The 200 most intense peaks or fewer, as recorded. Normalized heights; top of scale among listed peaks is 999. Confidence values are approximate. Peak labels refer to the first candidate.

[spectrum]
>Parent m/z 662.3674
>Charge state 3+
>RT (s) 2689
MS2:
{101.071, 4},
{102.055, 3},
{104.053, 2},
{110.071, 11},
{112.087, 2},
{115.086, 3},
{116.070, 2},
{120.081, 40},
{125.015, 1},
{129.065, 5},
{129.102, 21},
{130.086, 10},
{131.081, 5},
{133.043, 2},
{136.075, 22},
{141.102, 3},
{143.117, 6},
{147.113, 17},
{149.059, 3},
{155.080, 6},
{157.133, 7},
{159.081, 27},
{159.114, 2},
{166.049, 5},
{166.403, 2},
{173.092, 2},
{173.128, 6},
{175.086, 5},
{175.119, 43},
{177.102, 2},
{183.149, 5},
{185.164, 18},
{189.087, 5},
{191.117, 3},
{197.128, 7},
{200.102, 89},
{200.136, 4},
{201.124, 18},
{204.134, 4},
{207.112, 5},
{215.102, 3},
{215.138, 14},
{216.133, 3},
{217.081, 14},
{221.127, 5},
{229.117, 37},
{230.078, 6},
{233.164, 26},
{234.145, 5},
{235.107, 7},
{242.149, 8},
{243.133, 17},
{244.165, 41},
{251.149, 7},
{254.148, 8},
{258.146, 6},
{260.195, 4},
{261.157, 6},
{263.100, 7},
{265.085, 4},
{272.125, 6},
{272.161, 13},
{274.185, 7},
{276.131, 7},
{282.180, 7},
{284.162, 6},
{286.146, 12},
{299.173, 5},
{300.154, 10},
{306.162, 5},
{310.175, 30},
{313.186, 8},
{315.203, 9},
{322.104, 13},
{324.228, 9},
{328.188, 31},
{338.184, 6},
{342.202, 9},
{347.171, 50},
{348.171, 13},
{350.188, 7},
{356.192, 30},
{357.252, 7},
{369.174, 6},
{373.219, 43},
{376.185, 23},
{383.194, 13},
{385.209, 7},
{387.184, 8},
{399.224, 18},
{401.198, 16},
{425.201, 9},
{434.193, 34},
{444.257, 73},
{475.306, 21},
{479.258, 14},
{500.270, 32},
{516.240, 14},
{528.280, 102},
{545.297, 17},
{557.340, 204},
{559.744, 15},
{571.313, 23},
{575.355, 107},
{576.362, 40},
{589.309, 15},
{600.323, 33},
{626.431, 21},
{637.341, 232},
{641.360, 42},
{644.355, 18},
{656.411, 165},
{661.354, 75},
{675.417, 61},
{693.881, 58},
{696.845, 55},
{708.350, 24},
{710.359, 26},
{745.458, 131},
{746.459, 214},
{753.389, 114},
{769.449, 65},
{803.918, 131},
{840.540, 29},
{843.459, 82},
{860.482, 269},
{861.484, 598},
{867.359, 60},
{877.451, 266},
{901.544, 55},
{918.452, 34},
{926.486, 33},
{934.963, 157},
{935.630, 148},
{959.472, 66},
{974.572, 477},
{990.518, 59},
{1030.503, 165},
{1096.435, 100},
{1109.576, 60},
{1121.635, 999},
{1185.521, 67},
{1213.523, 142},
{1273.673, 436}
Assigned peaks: 147.113 is y1 | 244.165 is y2 | 315.203 is y3 | 600.323 is y6 | 843.459 is y8 | 990.518 is y9 | 545.297 is y10 2+ | 1273.673 is y12 | 637.341 is y12 2+ | 693.881 is y13 2+ | 272.161 is b3 | 401.198 is b4 | 500.270 is b5 | 129.102 is y1-H2O | 130.086 is y1-NH3 | 254.148 is b3-H2O | 383.194 is b4-H2O | 131.081 is a2 | 102.055 is immonium E | 120.081 is immonium F
Ranking:
  TGLEVVLPSVFDKDAVAPK, fairly high, 90%
Modifications: none; Chemical formula: C91H149N21O28; Share of listed intensity explained: 15%; Bond coverage: 12 of 18; Source protein: tRNA (guanine-N(7)-)-methyltransferase non-catalytic subunit (PPAR00522_LOCUS13096, A0A7S0V9T9); Protein positions: 58-76; Neutral mass: 1984.080 Da; Order not shown by the fragments: T1-L3, P8-S9, D12-K13, D14-V16

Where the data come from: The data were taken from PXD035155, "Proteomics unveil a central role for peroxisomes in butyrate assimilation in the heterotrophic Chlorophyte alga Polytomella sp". Species sampled: Polytomella sp. SAG 198.80. Proteins were digested with trypsin. The instrument in this experiment was Q Exactive HF.